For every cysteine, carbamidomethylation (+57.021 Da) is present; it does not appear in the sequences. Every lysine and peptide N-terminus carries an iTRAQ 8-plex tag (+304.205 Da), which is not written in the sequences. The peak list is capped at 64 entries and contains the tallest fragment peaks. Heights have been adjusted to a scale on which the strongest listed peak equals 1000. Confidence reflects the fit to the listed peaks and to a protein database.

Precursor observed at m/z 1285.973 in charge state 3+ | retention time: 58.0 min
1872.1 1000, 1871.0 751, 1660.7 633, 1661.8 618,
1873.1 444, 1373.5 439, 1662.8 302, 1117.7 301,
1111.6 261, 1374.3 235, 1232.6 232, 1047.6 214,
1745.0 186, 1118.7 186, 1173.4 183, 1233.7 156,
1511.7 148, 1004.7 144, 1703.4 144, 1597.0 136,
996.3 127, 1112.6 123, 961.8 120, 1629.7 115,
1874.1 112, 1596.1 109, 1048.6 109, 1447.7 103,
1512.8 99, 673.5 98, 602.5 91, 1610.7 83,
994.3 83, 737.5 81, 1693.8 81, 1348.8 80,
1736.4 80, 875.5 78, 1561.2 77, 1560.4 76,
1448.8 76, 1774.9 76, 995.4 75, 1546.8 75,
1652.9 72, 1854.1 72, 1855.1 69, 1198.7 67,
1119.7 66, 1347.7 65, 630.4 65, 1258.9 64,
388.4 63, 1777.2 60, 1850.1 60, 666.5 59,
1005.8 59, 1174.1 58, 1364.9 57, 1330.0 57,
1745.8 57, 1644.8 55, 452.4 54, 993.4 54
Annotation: 630.4 -> y5 | 1117.7 -> y9 | 1232.6 -> y10 | 1347.7 -> y11 | 1660.7 -> y14 | 1871.0 -> y16 | 1173.4 -> y20++ | 1330.0 -> y23++ | 1373.5 -> y24++ | 1560.4 -> y28++ | 1596.1 -> y29++ | 452.4 -> b1 | 666.5 -> b3 | 737.5 -> b4 | 1111.6 -> b8 | 1198.7 -> b9 | 1511.7 -> b12 | 1610.7 -> b13 | 993.4 -> b16++ | 1546.8 -> y13-NH3 | 1004.7 -> y17++ or y8 | 1693.8 -> b14-H2O or y31-H2O++ | 1112.6 -> b8 iso1 | 1118.7 -> y9 iso1 | 1233.7 -> y10 iso1 | 1512.8 -> b12 iso1 | 1661.8 -> y14 iso1 | 1872.1 -> y16 iso1
Candidate: M(+15.99)TIAGTTDSPTDVTHHPIPSEDDINFILNEVR
Assignment confidence: highly likely, 90%
Mods: oxidation on M1
Molecular formula: C159[13C]7H263N44[15N]O58S
Calculated monoisotopic mass: 3854.8940 Da
Matched intensity: 61%
Cleavages seen: 13 of 31
Source protein: Glycerol-3-phosphate dehydrogenase, mitochondrial (Gpd2, P35571)
Protein positions: 349-380
Stretches of unproven order: T2-I3, G5-D8, P10-D12, T14-H16, P17-I18, P19-E21, I24-I27, L28-R32

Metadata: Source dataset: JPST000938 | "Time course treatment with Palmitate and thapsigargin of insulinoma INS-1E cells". The sample under study is from Rattus rattus. Sample conditions: material: INS-1E insulinoma cells; strain: INS-1E. The protein sample was treated with trypsin for digestion. Instrument: LTQ Orbitrap Velos (fragmentation by CID). Fragment masses are of low resolution, good to about 0.5 m/z.